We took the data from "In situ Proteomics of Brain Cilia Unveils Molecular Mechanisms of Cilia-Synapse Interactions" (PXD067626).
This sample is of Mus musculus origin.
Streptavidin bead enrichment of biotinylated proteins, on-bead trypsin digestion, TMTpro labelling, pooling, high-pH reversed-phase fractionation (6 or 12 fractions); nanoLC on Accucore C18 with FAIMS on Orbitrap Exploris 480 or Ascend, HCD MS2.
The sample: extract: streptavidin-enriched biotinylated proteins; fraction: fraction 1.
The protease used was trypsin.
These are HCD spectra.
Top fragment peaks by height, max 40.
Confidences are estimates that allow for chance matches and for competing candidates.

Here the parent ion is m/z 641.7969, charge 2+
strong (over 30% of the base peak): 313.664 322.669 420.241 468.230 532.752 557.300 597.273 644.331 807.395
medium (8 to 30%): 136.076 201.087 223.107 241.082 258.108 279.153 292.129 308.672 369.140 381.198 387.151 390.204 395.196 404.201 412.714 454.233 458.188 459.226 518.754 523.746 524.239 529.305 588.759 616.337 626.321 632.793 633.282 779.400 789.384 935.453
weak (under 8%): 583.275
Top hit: [TMTpro]-DHSYQEEA
Reliability: very high
PTMs: a TMTpro tag on the N-terminus | Bond coverage: 7 of 7 | Termini: one end was not made by the enzyme | Order taken from the database: none
Interpreted peaks: b5 2+ 468.230; b6 2+ 532.752; b4 807.395; b3 644.331; b7 2+ 597.273; b2 557.300; b1 420.241; b4-H2O 2+ 395.196; Imm-Y 136.076; b4 2+ 404.201; b5 935.453; y2-H2O 201.087; a4 779.400; b4-H2O 789.384; b3-H2O 626.321; QE internal 258.108; b6-NH3 2+ 524.239; y4-H2O 458.188; b7-NH3 2+ 588.759; YQ internal 292.129; QEE internal 387.151; b5-H2O 2+ 459.226; a3 616.337; precursor-NH3 2+ 633.282; a2 529.305; b6-H2O 2+ 523.746; precursor-H2O 2+ 632.793; QEE-H2O internal 369.140